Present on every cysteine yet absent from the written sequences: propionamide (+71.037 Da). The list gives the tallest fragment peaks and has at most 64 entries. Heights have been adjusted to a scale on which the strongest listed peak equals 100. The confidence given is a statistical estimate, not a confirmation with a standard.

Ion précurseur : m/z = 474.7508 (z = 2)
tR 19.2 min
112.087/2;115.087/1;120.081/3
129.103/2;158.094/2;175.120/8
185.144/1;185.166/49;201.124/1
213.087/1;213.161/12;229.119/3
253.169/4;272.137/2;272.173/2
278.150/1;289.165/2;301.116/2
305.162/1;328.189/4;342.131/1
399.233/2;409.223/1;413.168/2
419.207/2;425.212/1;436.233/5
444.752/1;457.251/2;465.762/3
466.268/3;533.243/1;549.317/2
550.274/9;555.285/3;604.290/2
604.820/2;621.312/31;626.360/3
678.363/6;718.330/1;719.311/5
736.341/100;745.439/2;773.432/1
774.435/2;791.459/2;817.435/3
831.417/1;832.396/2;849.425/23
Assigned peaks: 112.087 [Imm-R-NH3] | 120.081 [Imm-F] | 158.094 [y1-NH3] | 175.120 [y1] | 185.166 [a2] | 201.124 [internal LD-CO] | 213.161 [b2] | 229.119 [internal LD] | 272.137 [y2-NH3] | 289.165 [y2] | 301.116 [internal DAN] | 328.189 [b3] | 419.207 [y3-NH3] | 425.212 [y7++] | 436.233 [y3] | 533.243 [y4-NH3] | 550.274 [y4] | 604.290 [y5-NH3] | 621.312 [y5] | 718.330 [y6-H2O] | 719.311 [y6-NH3] | 736.341 [y6] | 831.417 [y7-H2O] | 832.396 [y7-NH3] | 849.425 [y7]
Proposed sequence: VLDANFNR
Confidence: 99%
Mods: none | Formula: C41H65N13O13 | Monoisotopic mass: 947.4825 Da | Cleavages seen: 7 of 7 | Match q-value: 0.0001 | Measured neutral mass: 947.487 Da
Further peaks fit a co-eluting peptide: LRELNFR/2 at m/z 474.28, with 549.317 [y4] | 626.360 [b5] | 678.363 [y5] | 773.432 [b6]

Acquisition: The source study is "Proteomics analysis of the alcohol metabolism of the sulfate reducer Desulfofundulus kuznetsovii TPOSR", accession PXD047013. Taxonomy: Desulfofundulus sp. TPOSR. Recorded for this sample: strain: TPOSR (DSM 110707); genome: GCF_011393055.1; material: cells; treatment: lactate (20 mM) as electron donor; time: mid-exponential phase. The digestion used trypsin. Note that the data were acquired on Orbitrap Exploris 480 with HCD fragmentation.